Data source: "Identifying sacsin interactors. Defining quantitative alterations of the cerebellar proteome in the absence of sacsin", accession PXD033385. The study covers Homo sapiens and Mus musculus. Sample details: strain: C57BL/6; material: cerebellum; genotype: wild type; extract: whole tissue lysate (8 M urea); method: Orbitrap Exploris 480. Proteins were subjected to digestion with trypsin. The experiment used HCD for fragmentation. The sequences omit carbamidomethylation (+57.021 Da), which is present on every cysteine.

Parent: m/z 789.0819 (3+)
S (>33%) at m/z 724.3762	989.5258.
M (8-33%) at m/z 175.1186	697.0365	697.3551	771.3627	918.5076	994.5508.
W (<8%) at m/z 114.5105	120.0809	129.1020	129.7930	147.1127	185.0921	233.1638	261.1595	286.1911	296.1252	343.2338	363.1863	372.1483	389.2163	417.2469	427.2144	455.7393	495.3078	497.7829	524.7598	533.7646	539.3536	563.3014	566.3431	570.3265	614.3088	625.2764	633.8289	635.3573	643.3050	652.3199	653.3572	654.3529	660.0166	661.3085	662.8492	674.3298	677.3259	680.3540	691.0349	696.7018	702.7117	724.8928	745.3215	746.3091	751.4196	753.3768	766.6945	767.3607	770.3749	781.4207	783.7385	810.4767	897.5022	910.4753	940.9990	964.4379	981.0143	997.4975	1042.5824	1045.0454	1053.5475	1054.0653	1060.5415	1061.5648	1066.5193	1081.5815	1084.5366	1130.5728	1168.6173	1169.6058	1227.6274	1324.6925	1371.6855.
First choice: GRPALASQESSLSSPSPSSPVPVK 0.99
Molecular formula: C101H169N29O36 | Mass error: -2.0 ppm | Backbone bonds with an ion: 15 of 23 | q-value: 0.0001 | Protein match: ubiquitinyl hydrolase 1 (Usp31, E9Q6Y8) | Position in protein: 1035-1058 | Observed mass: 2364.224 Da | Order not shown by the fragments: G1-L5, S7-Q8, P17-S19, P20-V21
Labelled peaks:
ion	m/z
y1-H2O	129.1020
y1	147.1127
y3	343.2338
b9²⁺	455.7393
b5	495.3078
y10²⁺	497.7829
b11-H2O²⁺	533.7646
y5	539.3536
b6	566.3431
b13-H2O²⁺	633.8289
b7-H2O	635.3573
b8	781.4207
y8	810.4767
y9	897.5022
b9	910.4753
y10	994.5508
b10	997.4975
b22²⁺	1060.5415
b11-H2O	1066.5193
y11	1081.5815
b11	1084.5366
y12	1168.6173
b14	1371.6855